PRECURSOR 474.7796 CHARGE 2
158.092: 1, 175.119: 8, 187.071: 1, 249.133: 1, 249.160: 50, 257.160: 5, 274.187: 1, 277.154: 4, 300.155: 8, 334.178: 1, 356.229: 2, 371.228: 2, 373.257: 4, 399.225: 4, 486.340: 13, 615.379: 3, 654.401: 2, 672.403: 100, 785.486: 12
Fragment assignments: y1-NH3 at 158.092, y1 at 175.119, int(GE) at 187.071, a2 at 249.160, y2-NH3 at 257.160, y2 at 274.187, b2 at 277.154, int(IGE) at 300.155, b3 at 334.178, y3-NH3 at 356.229, y3 at 373.257, int(GELV) at 399.225, y4 at 486.340, y5 at 615.379, y6 at 672.403, y7 at 785.486
Sequences that fit:
- YIGELVVR 99%
Modified residues: none; Elemental formula: C44H73N11O12; Theoretical neutral mass: 947.5440 Da; Mass error: +0.7 ppm; Explained intensity: 98%; Backbone bonds with an ion: 7 of 7; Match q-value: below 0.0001; Source protein: DNA-directed RNA polymerase subunit alpha (rpoA, Q6MJ36); Residues: 281-288; Protein's organism: Bdellovibrio bacteriovorus; Observed mass: 947.545 Da

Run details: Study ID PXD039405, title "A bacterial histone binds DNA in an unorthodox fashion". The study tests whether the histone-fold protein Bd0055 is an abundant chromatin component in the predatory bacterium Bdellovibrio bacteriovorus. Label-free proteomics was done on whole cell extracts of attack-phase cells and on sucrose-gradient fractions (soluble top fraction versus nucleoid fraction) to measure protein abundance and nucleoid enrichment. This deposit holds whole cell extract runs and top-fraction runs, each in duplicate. Experimental condition: organism: Bdellovibrio bacteriovorus; material: cells; extract: whole cell extract; method: Q Exactive, HCD, 120 min gradient. Digestion: trypsin. How were the ions fragmented? By HCD.